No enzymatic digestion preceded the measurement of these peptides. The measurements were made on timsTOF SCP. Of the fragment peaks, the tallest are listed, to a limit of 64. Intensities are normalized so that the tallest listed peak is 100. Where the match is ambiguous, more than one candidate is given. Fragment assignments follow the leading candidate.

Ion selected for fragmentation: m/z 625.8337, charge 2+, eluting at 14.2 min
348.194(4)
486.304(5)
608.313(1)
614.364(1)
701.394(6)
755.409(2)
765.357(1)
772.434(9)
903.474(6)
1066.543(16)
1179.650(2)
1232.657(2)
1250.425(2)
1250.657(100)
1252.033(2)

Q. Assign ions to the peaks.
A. y4 = 486.304, y5 +Q = 614.364, y6 +S = 701.394, y7 +A = 772.434, y8 +M = 903.474, y9 +Y = 1066.543, b3 +ALY = 348.194, b7 = 765.357, y7-17 = 755.409, precursor = 1250.657

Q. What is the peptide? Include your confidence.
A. ALYMASQPKNK (0.99)